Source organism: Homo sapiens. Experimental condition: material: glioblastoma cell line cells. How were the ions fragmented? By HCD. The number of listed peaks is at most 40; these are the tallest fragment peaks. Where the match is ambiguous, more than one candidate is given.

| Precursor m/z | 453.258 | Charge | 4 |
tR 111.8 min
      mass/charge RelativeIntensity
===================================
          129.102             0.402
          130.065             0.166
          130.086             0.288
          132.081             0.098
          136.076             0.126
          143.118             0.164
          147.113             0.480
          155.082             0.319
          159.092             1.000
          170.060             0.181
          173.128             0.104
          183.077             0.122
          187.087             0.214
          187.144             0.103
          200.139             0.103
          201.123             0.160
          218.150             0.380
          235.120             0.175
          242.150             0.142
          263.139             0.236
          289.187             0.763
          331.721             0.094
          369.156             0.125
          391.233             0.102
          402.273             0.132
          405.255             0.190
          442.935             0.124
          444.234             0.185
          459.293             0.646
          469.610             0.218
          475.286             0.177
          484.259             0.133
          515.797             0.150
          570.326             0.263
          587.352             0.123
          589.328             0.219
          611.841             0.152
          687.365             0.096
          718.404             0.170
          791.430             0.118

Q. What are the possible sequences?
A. {"EAWPHIKTIFQGIAAK": "99%"}

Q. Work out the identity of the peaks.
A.
147.11	y1
218.15	y2
289.19	y3
402.27	y4
459.29	y5
587.35	y6
442.94	y12³⁺
475.29	y13³⁺
129.10	y1-H2O
130.09	y1-NH3
200.14	y2-H2O
201.12	y2-NH3
570.33	y6-NH3
183.08	b2-H2O
369.16	b3-H2O
235.12	int. PH
242.15	int. GIA
159.09	W immonium

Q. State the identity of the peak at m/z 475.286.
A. m/z: 475.286 | Ion: y13³⁺ | Description: the last 13 residues (PHIKTIFQGIAAK), charge 3+

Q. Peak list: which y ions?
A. y1, y2, y3, y4, y5, y6, y12 and y13.

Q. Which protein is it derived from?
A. 6-phosphogluconate dehydrogenase, decarboxylating (PGD, P52209), residues 148 to 163.